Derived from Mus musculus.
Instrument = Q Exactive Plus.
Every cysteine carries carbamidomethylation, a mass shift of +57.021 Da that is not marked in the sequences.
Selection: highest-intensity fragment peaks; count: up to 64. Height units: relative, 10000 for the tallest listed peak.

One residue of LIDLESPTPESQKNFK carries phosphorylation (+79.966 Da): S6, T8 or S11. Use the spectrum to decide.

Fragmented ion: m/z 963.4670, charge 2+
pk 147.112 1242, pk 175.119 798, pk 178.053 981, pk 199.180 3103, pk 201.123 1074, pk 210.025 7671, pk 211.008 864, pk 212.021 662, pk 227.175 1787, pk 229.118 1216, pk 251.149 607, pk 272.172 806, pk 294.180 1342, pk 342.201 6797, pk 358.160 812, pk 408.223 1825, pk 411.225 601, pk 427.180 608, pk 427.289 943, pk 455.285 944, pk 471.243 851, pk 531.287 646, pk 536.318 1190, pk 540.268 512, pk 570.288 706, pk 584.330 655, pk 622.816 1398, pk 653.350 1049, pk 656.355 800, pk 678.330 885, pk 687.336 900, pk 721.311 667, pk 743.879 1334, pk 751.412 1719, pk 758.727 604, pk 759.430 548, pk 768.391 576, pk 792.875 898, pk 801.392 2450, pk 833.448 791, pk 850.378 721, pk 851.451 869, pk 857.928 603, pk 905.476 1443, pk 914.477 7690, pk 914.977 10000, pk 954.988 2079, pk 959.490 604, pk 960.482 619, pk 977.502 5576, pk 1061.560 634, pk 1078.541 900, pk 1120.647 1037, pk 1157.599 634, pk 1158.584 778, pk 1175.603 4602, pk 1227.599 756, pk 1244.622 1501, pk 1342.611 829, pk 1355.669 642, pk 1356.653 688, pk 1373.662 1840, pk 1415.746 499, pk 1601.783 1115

y9 at 1078.541 and y10 at 1175.603: consistent with S6, not with T8. The ion evidence from y6 at 751.412, y8 at 977.502 and y10 at 1175.603 matches a modified S6 and not a modification on S11. The answer is S6, corresponding to LIDLES(ph)PTPESQKNFK.

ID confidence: 99%
Explained peaks: y1 (147.112); y2 (294.180); y3 (408.223); y4 (536.318); y6 (751.412); y8 (977.502); y9 (1078.541); y10 (1175.603); y11 (1342.611); y14++ (850.378); b2 (227.175); b3 (342.201); b4 (455.285); b5 (584.330); y8-H2O (959.490); y8-NH3 (960.482); y10-H2O (1157.599); y10-NH3 (1158.584); y11-H3PO4 (1244.622); y11-H3PO4++ (622.816); y12-H3PO4 (1373.662); y12-H3PO4++ (687.336); y13-H3PO4++ (743.879); y14-H3PO4 (1601.783); y14-H3PO4++ (801.392); y15-H3PO4++ (857.928); b6-H3PO4 (653.350); b8-H3PO4 (851.451); a2 (199.180); a4 (427.289); p-H3PO4++ (914.477); int(ID-CO) (201.123); int(ID) (229.118); int(DLE) (358.160); int(IDLE) (471.243); int(PESQK) (570.288); p-H3PO4++ iso1 (914.977)